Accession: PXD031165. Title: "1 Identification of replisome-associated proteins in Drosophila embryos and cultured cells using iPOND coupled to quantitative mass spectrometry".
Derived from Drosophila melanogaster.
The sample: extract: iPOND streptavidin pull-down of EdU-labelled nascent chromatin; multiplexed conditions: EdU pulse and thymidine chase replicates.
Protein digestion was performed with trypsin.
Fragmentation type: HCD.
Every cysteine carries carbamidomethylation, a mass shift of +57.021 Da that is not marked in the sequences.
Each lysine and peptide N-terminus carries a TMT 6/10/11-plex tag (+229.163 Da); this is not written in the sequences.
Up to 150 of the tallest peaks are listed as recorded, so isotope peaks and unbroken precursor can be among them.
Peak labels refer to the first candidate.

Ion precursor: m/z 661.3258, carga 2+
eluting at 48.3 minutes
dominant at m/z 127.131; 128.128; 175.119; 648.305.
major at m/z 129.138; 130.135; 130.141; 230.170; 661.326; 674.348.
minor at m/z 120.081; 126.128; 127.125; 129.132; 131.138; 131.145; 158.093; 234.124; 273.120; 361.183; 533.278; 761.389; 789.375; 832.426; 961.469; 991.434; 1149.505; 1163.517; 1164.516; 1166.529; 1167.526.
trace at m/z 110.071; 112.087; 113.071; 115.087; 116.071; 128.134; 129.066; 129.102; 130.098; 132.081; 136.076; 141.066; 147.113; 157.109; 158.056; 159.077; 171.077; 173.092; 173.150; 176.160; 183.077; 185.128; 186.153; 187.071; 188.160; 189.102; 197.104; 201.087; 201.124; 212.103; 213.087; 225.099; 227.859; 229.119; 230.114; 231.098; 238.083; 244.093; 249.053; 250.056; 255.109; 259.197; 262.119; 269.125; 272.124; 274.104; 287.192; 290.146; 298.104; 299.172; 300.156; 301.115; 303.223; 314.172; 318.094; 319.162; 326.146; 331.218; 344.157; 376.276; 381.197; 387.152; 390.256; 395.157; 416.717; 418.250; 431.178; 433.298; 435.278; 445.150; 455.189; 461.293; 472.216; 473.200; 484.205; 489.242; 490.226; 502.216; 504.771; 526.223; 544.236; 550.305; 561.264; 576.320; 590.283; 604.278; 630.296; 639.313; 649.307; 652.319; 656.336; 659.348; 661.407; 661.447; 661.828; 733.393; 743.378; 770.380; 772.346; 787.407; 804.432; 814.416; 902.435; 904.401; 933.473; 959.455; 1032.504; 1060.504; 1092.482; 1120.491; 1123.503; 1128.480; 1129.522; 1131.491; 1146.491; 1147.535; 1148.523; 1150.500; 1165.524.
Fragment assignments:
mz,ion
127.13,tag reporter
128.13,tag reporter
175.12,y1
648.31,b4
661.33,precursor++
129.14,tag reporter
674.35,y6
130.14,tag reporter
230.17,intact tag
130.14,tag reporter
761.39,b5
832.43,b6
361.18,y3
789.38,y7
126.13,tag reporter
533.28,b3
158.09,y1-NH3
131.15,tag reporter
961.47,b7
131.14,tag reporter
127.13,tag reporter
273.12,y2-NH3
991.43,y9
129.13,tag reporter
112.09,R-NH3 immonium
331.22,b1
1147.54,b9
128.13,tag reporter
303.22,a1
344.16,y3-NH3
201.09,AE internal
561.26,y5
933.47,a7
804.43,a6
318.09,SDD internal
652.32,precursor-H2O++
418.25,b2
159.08,AD-CO internal
490.23,y4
904.40,y8
290.15,y2
173.09,AE-CO internal
187.07,AD internal
1032.50,b8
733.39,a5
185.13,LA internal
229.12,DL internal
472.22,y4-H2O
157.11,y1-H2O
630.30,b4-H2O
314.17,LAE internal
772.35,y7-NH3
431.18,SDDL internal
390.26,a2
201.12,DL-CO internal
300.16,DLA internal
544.24,y5-NH3
661.83,precursor++ isotope
473.20,y4-NH3
649.31,b4 isotope
814.42,b6-H2O
183.08,AE-H2O internal
656.34,y6-H2O
743.38,b5-H2O
1129.52,b9-H2O
387.15,AEAD internal
272.12,AEA internal
ID: TSDDLAEADR, almost certain
Modifications: only the fixed ones
Chemical formula: C50[13C]4H89N14[15N]O23
Theoretical neutral mass: 1320.6360 Da
Mass error: +0.8 ppm
Intensity explained: 75%
Bonds covered: 9 of 9
From protein: Calcium binding EF-hand protein (NUCB1, O16124)
Taxon: Drosophila melanogaster
Measured neutral mass: 1320.637 Da
Stretches of unproven order: none